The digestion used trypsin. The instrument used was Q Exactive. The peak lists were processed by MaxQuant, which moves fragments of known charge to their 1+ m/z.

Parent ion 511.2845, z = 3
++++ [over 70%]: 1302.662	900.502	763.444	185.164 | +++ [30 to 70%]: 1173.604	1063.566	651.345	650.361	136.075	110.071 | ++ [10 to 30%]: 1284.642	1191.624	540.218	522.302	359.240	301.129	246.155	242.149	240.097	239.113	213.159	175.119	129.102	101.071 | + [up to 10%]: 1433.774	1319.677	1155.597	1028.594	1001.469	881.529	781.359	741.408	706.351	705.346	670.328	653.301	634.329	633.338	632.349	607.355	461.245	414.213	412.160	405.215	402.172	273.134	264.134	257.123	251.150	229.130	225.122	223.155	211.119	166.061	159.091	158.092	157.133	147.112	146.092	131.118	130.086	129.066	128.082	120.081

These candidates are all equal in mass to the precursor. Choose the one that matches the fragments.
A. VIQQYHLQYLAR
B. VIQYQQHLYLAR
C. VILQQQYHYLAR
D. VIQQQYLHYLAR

The answer is VIQQYHLQYLAR, option A.

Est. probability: 99%
Peak labels:
| m/z | ion |
|---|---|
| 1302.662 | y10-NH3+ |
| 763.444 | y6+ |
| 900.502 | y7+ |
| 185.164 | a2+ |
| 1063.566 | y8+ |
| 110.071 | imm(H) |
| 650.361 | y5+ |
| 136.075 | imm(Y) |
| 1173.604 | b9+ |
| 175.119 | y1+ |
| 522.302 | y4+ |
| 101.071 | imm(Q) |
| 1191.624 | y9+ |
| 301.129 | internal YH |
| 213.159 | b2+ |
| 242.149 | internal IQ |
| 359.240 | y3+ |
| 246.155 | y2+ |
| 257.123 | internal QQ |
| 251.150 | internal HL |
| 633.338 | y5-NH3+ |
| 273.134 | internal YH-CO |
| 1319.677 | y10+ |
| 158.092 | y1-NH3+ |
| 1155.597 | b9-H2O+ |
| 223.155 | internal HL-CO |
| 229.130 | y2-NH3+ |
| 414.213 | internal YHL |
| 405.215 | internal LQY |